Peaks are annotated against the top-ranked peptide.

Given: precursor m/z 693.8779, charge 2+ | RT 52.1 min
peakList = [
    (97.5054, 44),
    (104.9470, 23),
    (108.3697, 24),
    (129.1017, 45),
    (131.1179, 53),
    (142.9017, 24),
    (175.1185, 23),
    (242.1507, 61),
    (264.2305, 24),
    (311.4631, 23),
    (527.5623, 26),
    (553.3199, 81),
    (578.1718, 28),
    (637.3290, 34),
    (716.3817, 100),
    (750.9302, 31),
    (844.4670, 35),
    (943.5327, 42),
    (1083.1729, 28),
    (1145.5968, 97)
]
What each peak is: [(175.1185, "y1"), (242.1507, "b2"), (553.3199, "y5"), (637.3290, "y11++"), (716.3817, "y6"), (844.4670, "y7"), (943.5327, "y8"), (1145.5968, "y10")]
Putative IDs: {"IQSDVKYHLGAR": "99%"}
Mods: none
Calculated monoisotopic mass: 1385.7415 Da
Matched intensity: 56%
Cleavages seen: 7 of 11
Observed mass: 1385.741 Da

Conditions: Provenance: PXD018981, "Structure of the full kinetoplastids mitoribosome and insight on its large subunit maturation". Species listed for the study: Leishmania tarentolae and Trypanosoma cruzi cruzi. The proteins underwent trypsin digestion. Run on Q Exactive.